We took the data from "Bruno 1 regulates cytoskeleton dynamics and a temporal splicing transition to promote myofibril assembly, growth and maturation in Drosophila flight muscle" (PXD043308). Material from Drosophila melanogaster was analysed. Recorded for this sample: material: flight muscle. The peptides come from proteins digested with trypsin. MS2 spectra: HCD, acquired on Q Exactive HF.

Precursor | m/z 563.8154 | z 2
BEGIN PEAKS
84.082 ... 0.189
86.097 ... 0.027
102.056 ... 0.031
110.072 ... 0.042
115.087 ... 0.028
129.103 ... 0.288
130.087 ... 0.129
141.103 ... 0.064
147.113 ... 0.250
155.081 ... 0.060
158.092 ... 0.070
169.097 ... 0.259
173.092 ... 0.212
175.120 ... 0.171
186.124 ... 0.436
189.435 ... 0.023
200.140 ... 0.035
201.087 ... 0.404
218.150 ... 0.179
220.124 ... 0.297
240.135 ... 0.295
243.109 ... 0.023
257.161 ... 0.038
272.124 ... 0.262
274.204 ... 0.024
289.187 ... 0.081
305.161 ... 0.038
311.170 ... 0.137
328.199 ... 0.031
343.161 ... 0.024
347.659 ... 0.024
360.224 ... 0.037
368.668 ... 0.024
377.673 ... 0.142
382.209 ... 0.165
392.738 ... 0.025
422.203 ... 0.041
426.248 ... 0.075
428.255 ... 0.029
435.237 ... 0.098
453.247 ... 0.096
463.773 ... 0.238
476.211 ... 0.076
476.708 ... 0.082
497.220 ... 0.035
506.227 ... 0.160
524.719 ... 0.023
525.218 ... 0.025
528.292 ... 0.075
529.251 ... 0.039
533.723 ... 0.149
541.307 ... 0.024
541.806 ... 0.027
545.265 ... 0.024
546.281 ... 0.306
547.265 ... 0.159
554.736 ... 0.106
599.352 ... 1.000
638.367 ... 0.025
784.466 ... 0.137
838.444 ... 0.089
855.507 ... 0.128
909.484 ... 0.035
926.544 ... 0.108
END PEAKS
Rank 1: AEAAK(cam)PAAAAAK (prob. 0.90)
Modifications: carbamidomethylation on K5 | Elemental formula: C48H83N15O16 | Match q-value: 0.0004 | Protein match: Large ribosomal subunit protein eL22 (RpL22, P50887) | Stretches of unproven order: P6-A8
Labelled peaks: immonium K-NH3 at 84.082, immonium E at 102.056, y1-H2O at 129.103, y1-NH3 at 130.087, int PA-CO at 141.103, y1 at 147.113, int PA at 169.097, a2 at 173.092, y2-H2O at 200.140, b2 at 201.087, y2 at 218.150, int PAA at 240.135, int AK(cam) at 257.161, b3 at 272.124, y3 at 289.187, int PAAA at 311.170, int AAK(cam) at 328.199, b4 at 343.161, y4 at 360.224, int PAAAA at 382.209, y8++ at 392.738, y9++ at 428.255, int PAAAAA at 453.247, y10++ at 463.773, y11++ at 528.292, y7 at 599.352, y8 at 784.466, b9 at 838.444, y9 at 855.507, b10 at 909.484, y10 at 926.544